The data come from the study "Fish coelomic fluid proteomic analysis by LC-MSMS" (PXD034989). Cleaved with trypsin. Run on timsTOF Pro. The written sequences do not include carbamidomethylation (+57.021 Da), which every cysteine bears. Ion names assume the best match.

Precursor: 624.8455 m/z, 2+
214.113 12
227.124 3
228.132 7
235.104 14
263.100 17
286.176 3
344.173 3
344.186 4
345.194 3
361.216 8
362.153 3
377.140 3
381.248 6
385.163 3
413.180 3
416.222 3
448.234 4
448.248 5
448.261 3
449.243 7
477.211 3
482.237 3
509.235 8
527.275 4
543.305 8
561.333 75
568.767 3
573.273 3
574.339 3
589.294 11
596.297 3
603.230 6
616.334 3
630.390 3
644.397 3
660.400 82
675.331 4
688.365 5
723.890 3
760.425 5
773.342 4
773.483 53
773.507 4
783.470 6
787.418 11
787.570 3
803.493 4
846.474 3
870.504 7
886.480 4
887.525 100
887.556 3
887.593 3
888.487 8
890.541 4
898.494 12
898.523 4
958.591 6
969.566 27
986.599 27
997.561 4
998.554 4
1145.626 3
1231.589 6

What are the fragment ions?
361.216,y3
448.248,y4
561.333,y5
660.400,y6
773.483,y7
887.525,y8
986.599,y9
263.100,b2
589.294,b5
688.365,b6
888.487,b8
344.186,y3-NH3
870.504,y8-NH3
969.566,y9-NH3
235.104,a2
616.334,prec-NH3++
228.132,int. NL

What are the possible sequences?
1) DFVNLVLSSVR, almost certain, 99%

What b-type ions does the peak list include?
b2, b5, b6 and b8.

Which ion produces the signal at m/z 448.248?
That's y4 at m/z 448.248, in other words the last 4 residues (SSVR), charge 1+.